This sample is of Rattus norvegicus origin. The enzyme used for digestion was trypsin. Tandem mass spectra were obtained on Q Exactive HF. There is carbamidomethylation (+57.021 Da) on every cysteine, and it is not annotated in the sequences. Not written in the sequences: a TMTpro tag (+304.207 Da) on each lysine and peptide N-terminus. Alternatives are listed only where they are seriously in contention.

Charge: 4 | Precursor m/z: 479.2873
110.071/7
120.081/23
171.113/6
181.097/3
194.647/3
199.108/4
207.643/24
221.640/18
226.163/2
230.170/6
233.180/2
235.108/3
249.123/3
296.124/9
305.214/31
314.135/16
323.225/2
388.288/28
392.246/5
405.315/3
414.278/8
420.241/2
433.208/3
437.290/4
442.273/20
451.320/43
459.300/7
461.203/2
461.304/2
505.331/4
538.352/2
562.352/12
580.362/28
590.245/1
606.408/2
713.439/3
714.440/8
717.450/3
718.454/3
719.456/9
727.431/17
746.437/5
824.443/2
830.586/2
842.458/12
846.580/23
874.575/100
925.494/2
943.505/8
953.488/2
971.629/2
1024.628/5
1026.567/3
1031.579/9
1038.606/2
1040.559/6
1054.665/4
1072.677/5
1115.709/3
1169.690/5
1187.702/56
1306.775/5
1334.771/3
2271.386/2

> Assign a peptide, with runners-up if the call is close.
HKPTDFEK
Estimated probability: 99%

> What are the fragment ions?
- imm H, 110.07
- imm F, 120.08
- int(PT-CO), 171.11
- int(PT-H2O), 181.10
- int(PT), 199.11
- b1 2+, 221.64
- y1 2+, 226.16
- int(PTD-H2O), 296.12
- cleaved tag, 305.21
- int(PTD), 314.14
- a1, 414.28
- b1, 442.27
- y1, 451.32
- int(PTDF), 461.20
- y2-H2O, 562.35
- y2, 580.36
- int(PTDFE), 590.25
- y3, 727.43
- int(KPTD), 746.44
- y4-H2O, 824.44
- y4, 842.46
- a2, 846.58
- b2, 874.58
- y5-H2O, 925.49
- y5, 943.51
- b3, 971.63
- y6, 1040.56
- b4-H2O, 1054.67
- b4, 1072.68
- b5-H2O, 1169.69
- b5, 1187.70
- a6, 1306.78
- b6, 1334.77

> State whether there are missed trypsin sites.
There are none.

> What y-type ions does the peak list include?
y1, y2, y3, y4, y5 and y6.